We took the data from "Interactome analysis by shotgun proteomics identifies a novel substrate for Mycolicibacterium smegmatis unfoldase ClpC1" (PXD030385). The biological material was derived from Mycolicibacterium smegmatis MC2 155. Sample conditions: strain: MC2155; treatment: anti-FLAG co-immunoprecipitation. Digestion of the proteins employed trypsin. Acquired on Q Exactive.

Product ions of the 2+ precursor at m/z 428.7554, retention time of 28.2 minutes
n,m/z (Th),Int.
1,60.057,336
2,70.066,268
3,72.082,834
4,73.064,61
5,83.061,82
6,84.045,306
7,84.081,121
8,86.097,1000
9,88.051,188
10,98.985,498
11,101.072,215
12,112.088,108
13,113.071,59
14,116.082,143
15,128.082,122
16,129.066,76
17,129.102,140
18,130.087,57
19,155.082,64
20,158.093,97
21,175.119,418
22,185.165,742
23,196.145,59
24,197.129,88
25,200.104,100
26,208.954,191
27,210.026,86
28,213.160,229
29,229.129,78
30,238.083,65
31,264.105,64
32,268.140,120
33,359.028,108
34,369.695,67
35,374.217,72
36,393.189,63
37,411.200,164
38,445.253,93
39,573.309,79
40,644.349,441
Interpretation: VIAQQAAR [confident]
Modifications: none
Molecular formula: C36H65N13O11
Mass error: +4.2 ppm
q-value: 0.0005
Protein match: Carbamoyl phosphate synthase large chain (carB, A0QWS5)
Observed mass: 855.496 Da
Matched peaks: y(1) 175.119, y(4) 445.253, y(5) 573.309, y(6) 644.349, b(2) 213.160, y(1)-NH3 158.093, y(2)-NH3 229.129, a(2) 185.165, internal-AQ 200.104, Imm-V 72.082, Imm-Q-NH3 84.045, Imm-L/I 86.097, Imm-Q 101.072, Imm-R-NH3 112.088